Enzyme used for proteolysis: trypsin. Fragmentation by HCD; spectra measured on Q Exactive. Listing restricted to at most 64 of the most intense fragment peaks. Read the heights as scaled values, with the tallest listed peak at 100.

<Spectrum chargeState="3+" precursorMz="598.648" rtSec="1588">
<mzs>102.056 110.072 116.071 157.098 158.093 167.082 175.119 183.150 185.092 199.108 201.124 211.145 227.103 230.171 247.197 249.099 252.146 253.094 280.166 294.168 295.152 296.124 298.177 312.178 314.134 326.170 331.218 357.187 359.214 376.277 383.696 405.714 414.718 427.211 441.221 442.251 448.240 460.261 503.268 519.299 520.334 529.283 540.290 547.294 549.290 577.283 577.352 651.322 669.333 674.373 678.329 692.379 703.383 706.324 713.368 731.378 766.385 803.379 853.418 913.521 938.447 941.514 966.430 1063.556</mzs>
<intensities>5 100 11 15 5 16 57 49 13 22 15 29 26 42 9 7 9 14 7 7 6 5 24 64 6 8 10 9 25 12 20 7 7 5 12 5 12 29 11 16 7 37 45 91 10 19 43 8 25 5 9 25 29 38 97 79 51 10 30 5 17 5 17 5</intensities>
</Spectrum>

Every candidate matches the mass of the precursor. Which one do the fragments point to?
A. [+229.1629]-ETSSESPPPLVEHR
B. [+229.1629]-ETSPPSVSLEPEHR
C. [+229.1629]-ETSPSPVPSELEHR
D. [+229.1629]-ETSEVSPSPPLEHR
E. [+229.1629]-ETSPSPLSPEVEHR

Best fit: E
Matching b and y ions: 7 for A, 6 for B, 8 for C, 6 for D and 15 for E.

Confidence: confident
Fragment matches:
mz,ion
102.056,E immonium
110.072,H immonium
157.098,int. SP-CO
158.093,y1-NH3
167.082,int. SP-H2O
175.119,y1
183.150,int. PL-CO
185.092,int. SP
199.108,int. PE-CO
201.124,int. LS
211.145,int. PL
227.103,int. PE
230.171,whole tag
280.166,int. SPL-H2O
294.168,y2-H2O
295.152,y2-NH3
296.124,int. SPE-H2O
298.177,int. SPL
312.178,y2
314.134,int. SPE
326.170,int. PEV
331.218,a1
359.214,b1
383.696,y6++
427.211,y7++
441.221,y3
442.251,b2-H2O
460.261,b2
519.299,a3
529.283,b3-H2O
540.290,y4
547.294,b3
651.322,y5-H2O
669.333,y5
703.383,a5
713.368,b5-H2O
731.378,b5
766.385,y6
853.418,y7
913.521,a7
941.514,b7
1063.556,y9